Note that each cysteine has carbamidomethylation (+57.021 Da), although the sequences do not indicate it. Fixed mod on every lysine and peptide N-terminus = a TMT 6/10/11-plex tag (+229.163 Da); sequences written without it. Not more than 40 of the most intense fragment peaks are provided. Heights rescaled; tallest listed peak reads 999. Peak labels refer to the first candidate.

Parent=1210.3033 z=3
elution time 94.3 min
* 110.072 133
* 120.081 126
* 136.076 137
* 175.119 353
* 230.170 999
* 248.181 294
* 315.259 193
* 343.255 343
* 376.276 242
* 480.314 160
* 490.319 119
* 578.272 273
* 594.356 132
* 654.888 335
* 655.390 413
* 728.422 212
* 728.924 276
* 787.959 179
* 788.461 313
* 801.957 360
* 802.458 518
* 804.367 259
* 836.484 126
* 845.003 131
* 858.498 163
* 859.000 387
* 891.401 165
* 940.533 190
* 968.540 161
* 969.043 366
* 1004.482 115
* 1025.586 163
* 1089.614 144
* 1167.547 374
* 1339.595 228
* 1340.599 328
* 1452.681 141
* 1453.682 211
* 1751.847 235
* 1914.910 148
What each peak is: intact tag (230.170); b9++ isotope (802.458); b7++ isotope (655.390); y10 (1167.547); b12++ isotope (969.043); b9++ (801.957); y1 (175.119); b1 (343.255); b7++ (654.888); y12 isotope (1340.599); b8++ isotope (728.924); y5 (578.272); y7 (804.367); y12 (1339.595); b8++ (728.422); y13 isotope (1453.682); a1 (315.259); y8 (891.401); b10++ (858.498); b12++ (968.540); b2 (480.314); y13 (1452.681); Y immonium (136.076); H immonium (110.072); b3 (594.356); F immonium (120.081); b5 (836.484); y9 (1004.482)
Putative peptide: LHNIEKDFFIYGLQLGDYLSPEGVSCR, 99%
PTMs: only the fixed ones
Theoretical neutral mass: 3627.8801 Da
Precursor mass error: +2.2 ppm
Explained intensity: 75%
Bond coverage: 17 of 26
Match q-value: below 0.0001
Species: Synechococcus elongatus

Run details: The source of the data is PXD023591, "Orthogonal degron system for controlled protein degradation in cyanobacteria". Taxonomy: Synechococcus elongatus PCC 7942 = FACHB-805. The study installs and optimizes an orthogonal degron system for inducible, controlled protein degradation in the cyanobacterium Synechococcus elongatus PCC 7942. Proteome-wide effects were assessed by TMT-labelled quantitative proteomics comparing uninduced cultures with cultures induced for 2 h and 4 h, three replicates each, all multiplexed in one run. Sample details: strain: PCC 7942; method: TMT labelling, nanoLC-MS/MS Q Exactive HF-X, HCD DDA; mixed conditions: uninduced, 2 h induced, 4 h induced degron system (3 replicates each). Proteins were proteolysed with trypsin.